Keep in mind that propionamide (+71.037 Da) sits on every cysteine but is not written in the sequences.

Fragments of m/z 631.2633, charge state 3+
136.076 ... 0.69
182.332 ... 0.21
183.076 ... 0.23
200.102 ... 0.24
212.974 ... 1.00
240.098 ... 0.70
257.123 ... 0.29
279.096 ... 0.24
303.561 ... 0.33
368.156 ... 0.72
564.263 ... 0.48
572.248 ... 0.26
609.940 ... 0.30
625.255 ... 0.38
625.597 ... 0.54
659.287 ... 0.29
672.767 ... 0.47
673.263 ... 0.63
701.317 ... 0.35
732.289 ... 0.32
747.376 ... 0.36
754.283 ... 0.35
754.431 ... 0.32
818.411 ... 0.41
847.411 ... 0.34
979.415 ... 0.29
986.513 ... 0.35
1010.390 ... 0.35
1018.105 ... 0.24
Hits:
1) QQQYSDYDYHSSNEK	fairly confident, 90%
Mods: none; Molecular formula: C80H110N22O32; Monoisotopic mass: 1890.7656 Da; Error: +1.3 ppm; Matched intensity: 55%; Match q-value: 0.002; Protein: Tight junction protein 2 (TJP2, A0A3Q1NJS7); Position in protein: 404-418; Residues the ladder does not order: Q3-Y4, S5-Y7, D8-Y9, S11-K15
Fragment annotation:
b(3)-NH3: 368.16
b(2)-NH3: 240.10
imm(Y): 136.08
y(11)^2 iso1: 673.26
prec-NH3^3: 625.60
y(5): 564.26
y(11)^2: 672.77
prec-H2O^3: 625.26
b(8)-H2O: 1010.39
y(6): 701.32
b(6)-H2O: 732.29
y(8): 979.42
b(2): 257.12
internal DY: 279.10

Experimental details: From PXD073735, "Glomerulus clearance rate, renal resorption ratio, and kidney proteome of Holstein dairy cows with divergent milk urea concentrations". The sample comes from Bos taurus. Sample conditions: strain: German Holstein; material: kidney cortex and medulla; medium: total mixed ration, 15% crude protein. Digestion was done with trypsin. Measured on Q Exactive HF.